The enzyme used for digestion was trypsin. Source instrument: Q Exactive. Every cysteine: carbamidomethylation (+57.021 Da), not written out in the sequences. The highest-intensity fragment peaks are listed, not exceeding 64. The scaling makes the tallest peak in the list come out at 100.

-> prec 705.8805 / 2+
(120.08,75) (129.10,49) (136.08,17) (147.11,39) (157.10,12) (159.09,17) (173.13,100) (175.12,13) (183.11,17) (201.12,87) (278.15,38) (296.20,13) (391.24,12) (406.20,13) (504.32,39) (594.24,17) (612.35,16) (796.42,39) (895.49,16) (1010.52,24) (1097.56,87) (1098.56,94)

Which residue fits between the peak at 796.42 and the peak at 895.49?
Taking the difference yields 99.07, in agreement with valine (V), residue mass 99.07.

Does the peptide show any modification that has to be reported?
Nope.

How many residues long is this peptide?
It has 12 residues.

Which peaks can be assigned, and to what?
129.10 -> y1-H2O; 136.08 -> Imm-Y; 147.11 -> y1; 173.13 -> a2; 183.11 -> b2-H2O; 201.12 -> b2; 278.15 -> y2; 296.20 -> b3-H2O; 391.24 -> y3; 406.20 -> internal EYL; 504.32 -> y4; 796.42 -> y6; 895.49 -> y7; 1010.52 -> y8; 1097.56 -> y9; 1098.56 -> y9 13C

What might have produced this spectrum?
LSISDVEYLLMK
Conf.: almost certain, 99%